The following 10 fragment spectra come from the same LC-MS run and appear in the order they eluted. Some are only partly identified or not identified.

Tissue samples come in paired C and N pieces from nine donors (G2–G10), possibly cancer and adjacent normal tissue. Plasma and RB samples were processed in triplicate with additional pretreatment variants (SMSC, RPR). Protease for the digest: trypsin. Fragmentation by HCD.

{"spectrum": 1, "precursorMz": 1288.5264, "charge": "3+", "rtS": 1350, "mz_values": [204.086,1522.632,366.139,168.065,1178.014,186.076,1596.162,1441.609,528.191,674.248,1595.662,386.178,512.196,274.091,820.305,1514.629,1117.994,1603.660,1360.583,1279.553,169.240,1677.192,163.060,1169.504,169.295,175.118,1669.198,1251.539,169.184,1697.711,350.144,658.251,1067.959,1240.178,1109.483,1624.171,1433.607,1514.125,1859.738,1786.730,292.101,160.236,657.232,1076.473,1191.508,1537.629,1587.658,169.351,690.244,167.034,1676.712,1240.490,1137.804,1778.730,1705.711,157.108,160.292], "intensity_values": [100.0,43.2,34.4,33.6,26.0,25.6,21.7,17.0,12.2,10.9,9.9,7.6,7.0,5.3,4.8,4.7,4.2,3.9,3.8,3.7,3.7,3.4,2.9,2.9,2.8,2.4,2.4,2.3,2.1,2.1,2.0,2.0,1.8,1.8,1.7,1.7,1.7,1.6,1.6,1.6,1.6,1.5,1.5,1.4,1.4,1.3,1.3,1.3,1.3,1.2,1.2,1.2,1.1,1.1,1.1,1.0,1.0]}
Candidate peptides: {"RNDAGSYEC[+57.0215]EIQNPASANR plus an N-glycan near 1712 Da; its composition is open": "fairly high"}
Annotated peaks:
y1-H2O 157.11
ox HexNAc-2H2O 168.07
y1 175.12
ox HexNAc-H2O 186.08
ox HexNAc 204.09
ox HexHexNAc 366.14
b3 386.18
ox HexHexNAcFuc 512.20
ox Hex2HexNAc 528.19
Y0++ 1076.47
Y1++ 1178.01
Y2++ 1279.55
Y3++ 1360.58
Y4++ 1441.61
Y5++ 1522.63
b13 1537.63
b15 1705.71

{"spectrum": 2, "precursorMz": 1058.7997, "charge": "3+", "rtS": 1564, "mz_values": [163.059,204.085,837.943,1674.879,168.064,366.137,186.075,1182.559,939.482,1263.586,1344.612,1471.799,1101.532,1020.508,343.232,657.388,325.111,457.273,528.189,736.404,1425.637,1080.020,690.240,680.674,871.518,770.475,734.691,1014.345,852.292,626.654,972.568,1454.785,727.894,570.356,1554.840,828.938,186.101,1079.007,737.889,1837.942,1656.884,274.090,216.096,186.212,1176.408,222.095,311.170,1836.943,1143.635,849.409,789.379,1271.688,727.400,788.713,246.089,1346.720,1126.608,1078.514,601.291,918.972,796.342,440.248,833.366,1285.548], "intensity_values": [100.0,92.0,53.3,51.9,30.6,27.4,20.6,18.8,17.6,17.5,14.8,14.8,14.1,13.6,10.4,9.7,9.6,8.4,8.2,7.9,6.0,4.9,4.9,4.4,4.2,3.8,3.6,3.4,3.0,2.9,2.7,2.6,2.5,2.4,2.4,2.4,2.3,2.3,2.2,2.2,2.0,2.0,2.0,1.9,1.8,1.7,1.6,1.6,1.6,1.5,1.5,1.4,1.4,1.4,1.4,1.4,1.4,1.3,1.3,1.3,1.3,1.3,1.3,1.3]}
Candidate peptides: {"LSQGN[+1702.5813]TTLSINPVK": "fairly high"}
Annotated peaks:
ox HexNAc-2H2O 168.06
ox HexNAc-H2O 186.08
ox HexNAc 204.09
internal SQ 216.10
b3-H2O 311.17
y3 343.23
ox HexHexNAc 366.14
y4-NH3 440.25
y4 457.27
ox Hex2HexNAc 528.19
y5 570.36
b6 601.29
Y2+++ 626.65
y6 657.39
Y3+++ 680.67
Y4+++ 734.69
Y0++ 736.40
y7 770.48
Y5+++ 788.71
Y1++ 837.94
y8 871.52
Y2++ 939.48
y9 972.57
Y3++ 1020.51
Y4++ 1101.53
y11-NH3 1126.61
y11 1143.64
Y5++ 1182.56
y12 1271.69
Y0 1471.80
Y1 1674.88

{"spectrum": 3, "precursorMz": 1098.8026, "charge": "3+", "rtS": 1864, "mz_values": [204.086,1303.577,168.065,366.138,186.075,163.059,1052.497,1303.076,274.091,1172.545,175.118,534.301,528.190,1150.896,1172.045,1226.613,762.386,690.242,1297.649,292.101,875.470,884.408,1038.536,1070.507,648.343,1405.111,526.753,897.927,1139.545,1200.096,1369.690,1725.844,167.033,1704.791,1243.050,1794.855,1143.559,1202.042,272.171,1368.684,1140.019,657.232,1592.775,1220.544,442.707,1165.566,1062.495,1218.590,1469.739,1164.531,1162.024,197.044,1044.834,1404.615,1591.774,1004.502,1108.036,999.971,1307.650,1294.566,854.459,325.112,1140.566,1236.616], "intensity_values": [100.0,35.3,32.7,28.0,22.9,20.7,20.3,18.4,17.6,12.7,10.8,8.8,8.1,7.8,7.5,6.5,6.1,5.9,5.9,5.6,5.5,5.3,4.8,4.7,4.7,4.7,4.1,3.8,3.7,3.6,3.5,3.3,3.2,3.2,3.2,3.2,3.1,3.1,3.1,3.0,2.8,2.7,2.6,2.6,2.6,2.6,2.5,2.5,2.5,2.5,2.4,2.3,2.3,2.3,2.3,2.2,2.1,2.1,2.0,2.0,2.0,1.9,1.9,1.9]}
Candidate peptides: {"M[+15.9949]DPPC[+57.0215]TNTTAASTYLNNPYVR with an N-glycan of about 892 Da, composition not settled": "fairly high"}
Annotated peaks:
ox HexNAc-2H2O 168.07
y1 175.12
ox HexNAc-H2O 186.08
ox HexNAc 204.09
ox HexHexNAc 366.14
ox Hex2HexNAc 528.19
y4 534.30
y5 648.34
y6 762.39
y7 875.47
y8 1038.54
y19++ 1070.51
y10 1226.61
y11 1297.65
Y1++ 1303.08
Y1++ isotope 1303.58
y12 1368.68
y12 isotope 1369.69
Y2++ 1404.62
Y2++ isotope 1405.11
y13 1469.74

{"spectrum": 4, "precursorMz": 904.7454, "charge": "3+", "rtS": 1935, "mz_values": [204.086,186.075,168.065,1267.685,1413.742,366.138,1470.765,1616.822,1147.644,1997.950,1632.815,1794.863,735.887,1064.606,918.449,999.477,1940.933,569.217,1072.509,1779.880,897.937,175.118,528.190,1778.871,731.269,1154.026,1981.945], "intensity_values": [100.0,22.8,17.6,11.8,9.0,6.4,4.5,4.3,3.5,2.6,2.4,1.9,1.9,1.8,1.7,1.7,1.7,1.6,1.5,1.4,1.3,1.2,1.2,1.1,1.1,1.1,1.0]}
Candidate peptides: not identified

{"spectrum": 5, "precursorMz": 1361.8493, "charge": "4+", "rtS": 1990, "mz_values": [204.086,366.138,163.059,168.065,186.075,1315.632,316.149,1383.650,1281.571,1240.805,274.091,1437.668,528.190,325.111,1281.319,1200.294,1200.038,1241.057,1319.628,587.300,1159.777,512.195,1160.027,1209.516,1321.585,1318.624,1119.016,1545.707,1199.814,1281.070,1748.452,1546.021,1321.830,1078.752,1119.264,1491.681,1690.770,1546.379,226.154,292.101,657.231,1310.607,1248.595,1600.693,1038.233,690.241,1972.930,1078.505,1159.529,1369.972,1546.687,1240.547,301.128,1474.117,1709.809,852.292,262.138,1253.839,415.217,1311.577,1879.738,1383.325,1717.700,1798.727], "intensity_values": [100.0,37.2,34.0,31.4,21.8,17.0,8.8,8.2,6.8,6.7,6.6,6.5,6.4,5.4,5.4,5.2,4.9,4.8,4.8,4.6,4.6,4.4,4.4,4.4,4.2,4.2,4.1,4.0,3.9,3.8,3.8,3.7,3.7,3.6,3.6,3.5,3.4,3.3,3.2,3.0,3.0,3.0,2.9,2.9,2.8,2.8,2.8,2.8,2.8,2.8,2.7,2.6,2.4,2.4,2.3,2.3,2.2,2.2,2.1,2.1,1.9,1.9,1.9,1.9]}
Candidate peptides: unknown

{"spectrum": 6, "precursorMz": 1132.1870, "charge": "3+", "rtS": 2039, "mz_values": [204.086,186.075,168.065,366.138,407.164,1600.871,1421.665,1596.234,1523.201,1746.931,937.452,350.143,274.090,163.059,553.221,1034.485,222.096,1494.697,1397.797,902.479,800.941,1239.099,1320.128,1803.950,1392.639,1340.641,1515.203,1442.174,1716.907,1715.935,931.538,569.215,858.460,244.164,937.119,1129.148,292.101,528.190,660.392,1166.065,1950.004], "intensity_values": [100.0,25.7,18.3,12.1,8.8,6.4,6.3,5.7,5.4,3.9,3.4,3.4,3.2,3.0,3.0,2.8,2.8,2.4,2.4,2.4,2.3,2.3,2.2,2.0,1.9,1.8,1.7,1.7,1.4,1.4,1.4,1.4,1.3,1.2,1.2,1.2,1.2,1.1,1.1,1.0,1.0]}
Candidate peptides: not identified

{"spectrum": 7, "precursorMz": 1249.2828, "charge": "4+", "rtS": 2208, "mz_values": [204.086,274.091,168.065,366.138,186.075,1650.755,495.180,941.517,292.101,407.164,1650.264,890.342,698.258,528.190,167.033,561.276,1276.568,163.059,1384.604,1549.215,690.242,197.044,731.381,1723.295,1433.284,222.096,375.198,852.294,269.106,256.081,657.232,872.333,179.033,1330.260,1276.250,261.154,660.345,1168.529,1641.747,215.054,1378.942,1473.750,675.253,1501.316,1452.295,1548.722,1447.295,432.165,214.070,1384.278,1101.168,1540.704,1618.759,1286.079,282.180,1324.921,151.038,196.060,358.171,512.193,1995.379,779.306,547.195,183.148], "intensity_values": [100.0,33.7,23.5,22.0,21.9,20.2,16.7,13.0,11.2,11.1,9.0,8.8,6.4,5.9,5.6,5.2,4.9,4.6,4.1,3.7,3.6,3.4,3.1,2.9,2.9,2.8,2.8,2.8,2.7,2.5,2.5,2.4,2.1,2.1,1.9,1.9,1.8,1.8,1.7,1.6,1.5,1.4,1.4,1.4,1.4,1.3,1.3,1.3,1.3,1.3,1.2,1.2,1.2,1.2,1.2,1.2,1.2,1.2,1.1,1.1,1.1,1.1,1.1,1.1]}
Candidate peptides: {"MHYDQSQPPYYN[+1897.6821]VTAM[+15.9949]NVPIAVWNGGK": "fairly high"}
Annotated peaks:
ox HexNAc-2H2O 168.07
ox HexNAc-H2O 186.08
ox HexNAc 204.09
y3 261.15
b2 269.11
ox NeuAc-H2O 274.09
internal PIA 282.18
ox NeuAc 292.10
y4-NH3 358.17
ox HexHexNAc 366.14
y4 375.20
b3 432.17
ox HexHexNAcFuc 512.19
ox Hex2HexNAc 528.19
b4 547.20
y5 561.28
ox HexHexNAcNeuAc 657.23
y6 660.35
b5 675.25
y7 731.38
b7-H2O 872.33
b7 890.34
y9 941.52
Y5+++ 1330.26
y14 1473.75
Y0++ 1548.72
Y0++ isotope 1549.22
Y1++ 1650.26
Y1++ isotope 1650.76
Y1+Fuc++ 1723.30

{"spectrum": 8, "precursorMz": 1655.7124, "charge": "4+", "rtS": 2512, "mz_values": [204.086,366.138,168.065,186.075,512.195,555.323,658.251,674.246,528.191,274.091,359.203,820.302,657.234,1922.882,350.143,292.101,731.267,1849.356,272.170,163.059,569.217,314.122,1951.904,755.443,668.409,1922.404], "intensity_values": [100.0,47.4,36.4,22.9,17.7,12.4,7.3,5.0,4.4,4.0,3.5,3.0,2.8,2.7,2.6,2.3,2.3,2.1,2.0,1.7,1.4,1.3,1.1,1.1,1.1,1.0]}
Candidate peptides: not identified

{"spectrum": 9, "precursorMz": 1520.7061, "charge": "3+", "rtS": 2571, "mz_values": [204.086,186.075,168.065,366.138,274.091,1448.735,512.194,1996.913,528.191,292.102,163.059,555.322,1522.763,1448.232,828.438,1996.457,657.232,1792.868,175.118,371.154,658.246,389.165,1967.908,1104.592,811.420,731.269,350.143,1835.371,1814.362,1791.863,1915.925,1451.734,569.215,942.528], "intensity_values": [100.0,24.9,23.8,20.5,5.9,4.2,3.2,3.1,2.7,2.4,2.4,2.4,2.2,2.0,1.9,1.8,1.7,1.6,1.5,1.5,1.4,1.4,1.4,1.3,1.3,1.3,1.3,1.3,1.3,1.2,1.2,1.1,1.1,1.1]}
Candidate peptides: no reliable match

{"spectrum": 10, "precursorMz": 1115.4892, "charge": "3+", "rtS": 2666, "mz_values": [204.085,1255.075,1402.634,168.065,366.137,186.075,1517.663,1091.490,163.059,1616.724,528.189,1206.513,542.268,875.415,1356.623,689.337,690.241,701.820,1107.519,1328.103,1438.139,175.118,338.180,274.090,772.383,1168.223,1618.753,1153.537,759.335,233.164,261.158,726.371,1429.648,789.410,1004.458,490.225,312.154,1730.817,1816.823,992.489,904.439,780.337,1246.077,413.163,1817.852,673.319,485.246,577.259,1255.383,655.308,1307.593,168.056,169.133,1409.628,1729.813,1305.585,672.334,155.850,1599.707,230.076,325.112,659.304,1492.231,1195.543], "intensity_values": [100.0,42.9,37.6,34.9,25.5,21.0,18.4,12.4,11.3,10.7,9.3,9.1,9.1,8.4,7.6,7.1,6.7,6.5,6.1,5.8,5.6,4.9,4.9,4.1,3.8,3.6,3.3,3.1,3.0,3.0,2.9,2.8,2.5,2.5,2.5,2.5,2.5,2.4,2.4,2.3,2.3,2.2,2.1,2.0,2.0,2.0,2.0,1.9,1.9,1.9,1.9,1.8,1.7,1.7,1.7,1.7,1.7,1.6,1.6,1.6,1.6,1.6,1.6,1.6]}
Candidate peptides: {"FLNDSIVDPVDSEWFGFYR carrying about 1038 Da of N-glycan of unsettled composition": "fairly high"}
Annotated peaks:
ox HexNAc-2H2O 168.07
y1 175.12
ox HexNAc-H2O 186.08
ox HexNAc 204.09
internal ND 230.08
a2 233.16
b2 261.16
internal VDP 312.15
y2 338.18
ox HexHexNAc 366.14
y3 485.25
b4 490.23
ox Hex2HexNAc 528.19
y4 542.27
b5 577.26
b6-H2O 672.33
b6-NH3 673.32
y5 689.34
y11++ 701.82
y12++ 759.34
b7-NH3 772.38
b7 789.41
y6 875.42
b8 904.44
y7 1004.46
y8 1091.49
Y0++ 1153.54
y9 1206.51
Y1++ 1255.08
y10 1305.59
Y1+Fuc++ 1328.10
Y2++ 1356.62
y11 1402.63
Y2+Fuc++ 1429.65
y12 1517.66
y13 1616.72
y14 1729.81
y14 isotope 1730.82